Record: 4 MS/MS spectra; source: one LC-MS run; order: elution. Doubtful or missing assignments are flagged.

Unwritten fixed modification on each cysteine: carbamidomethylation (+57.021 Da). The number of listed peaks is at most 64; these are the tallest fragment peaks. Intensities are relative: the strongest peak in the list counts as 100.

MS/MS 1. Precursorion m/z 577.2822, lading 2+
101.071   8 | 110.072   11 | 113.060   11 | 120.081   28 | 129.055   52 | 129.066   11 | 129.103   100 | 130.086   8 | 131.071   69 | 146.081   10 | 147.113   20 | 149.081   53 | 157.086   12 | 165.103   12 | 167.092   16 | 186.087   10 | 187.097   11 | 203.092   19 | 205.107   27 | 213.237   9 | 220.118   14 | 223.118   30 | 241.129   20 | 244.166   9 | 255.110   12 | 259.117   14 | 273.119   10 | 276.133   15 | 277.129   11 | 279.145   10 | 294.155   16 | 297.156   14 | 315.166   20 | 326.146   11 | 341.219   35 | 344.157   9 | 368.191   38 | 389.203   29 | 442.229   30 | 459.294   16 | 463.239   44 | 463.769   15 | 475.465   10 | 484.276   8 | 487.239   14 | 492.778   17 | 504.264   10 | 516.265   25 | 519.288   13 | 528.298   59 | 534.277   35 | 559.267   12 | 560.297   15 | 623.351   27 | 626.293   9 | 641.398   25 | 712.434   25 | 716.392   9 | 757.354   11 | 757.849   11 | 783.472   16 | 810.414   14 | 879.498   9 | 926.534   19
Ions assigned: -
Matches: no reliable match
Measured neutral mass: 1152.550 Da

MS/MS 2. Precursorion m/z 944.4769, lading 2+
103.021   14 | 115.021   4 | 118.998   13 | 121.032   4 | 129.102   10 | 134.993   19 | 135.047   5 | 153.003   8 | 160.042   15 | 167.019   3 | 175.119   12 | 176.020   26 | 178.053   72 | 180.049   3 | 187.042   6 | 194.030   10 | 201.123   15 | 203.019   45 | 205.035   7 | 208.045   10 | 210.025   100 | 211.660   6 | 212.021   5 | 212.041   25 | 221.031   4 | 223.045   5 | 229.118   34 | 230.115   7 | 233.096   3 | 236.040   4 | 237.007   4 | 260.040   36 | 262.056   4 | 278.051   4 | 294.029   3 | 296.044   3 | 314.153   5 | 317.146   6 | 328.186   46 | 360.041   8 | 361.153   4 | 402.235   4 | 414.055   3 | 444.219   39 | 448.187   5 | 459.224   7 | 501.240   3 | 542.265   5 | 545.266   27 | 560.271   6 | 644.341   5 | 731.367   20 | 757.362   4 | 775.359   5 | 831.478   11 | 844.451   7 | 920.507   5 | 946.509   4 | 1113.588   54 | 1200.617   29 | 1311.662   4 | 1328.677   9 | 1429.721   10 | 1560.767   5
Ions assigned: -
Matches: none found
Measured neutral mass: 1886.939 Da

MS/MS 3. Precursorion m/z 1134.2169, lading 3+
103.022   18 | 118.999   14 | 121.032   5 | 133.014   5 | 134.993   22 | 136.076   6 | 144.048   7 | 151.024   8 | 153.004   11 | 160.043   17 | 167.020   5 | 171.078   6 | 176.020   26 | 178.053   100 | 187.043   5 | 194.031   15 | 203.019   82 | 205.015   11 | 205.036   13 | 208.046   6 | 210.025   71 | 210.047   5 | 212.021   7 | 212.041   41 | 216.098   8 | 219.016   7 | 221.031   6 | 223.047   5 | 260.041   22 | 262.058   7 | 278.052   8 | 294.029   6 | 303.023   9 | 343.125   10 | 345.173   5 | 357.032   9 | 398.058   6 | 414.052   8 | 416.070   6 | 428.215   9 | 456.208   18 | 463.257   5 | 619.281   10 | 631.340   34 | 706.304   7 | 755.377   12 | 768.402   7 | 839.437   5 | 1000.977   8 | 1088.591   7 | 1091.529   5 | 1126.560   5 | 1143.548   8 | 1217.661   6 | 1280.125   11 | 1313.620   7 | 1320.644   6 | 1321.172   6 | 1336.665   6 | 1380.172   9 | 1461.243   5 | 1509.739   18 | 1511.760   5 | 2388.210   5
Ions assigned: -
Matches: not identified
Measured neutral mass: 3399.629 Da

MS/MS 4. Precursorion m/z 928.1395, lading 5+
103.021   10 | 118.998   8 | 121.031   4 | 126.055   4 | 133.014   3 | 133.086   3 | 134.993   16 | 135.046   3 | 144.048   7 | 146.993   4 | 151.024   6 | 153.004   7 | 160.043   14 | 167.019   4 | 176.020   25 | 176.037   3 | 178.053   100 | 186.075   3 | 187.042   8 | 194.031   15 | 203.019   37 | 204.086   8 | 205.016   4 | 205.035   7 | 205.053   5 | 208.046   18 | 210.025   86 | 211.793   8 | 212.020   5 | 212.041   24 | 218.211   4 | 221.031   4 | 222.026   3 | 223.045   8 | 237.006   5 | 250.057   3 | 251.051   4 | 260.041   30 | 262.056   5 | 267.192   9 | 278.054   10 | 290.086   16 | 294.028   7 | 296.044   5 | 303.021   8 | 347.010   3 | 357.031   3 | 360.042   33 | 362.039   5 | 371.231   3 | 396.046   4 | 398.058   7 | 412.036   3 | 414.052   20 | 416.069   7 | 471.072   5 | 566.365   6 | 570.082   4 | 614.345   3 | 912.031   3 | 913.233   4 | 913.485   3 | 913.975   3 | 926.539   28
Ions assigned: -
Matches: unknown
Measured neutral mass: 4635.661 Da

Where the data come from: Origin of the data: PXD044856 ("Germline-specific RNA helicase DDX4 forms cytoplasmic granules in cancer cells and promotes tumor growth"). In terms of species, the sample is from Homo sapiens. Immunoprecipitation with anti-DDX4 or control IgG; peptides separated on a 15 cm C18 nano-column with a 40 min gradient on Easy-nLC1200 coupled to Q Exactive HF, data-dependent top-10 HCD. Conditions of this sample: treatment: anti-DDX4 immunoprecipitation; extract: immunoprecipitate. The proteins had been digested by trypsin. Fragment ions were generated by HCD.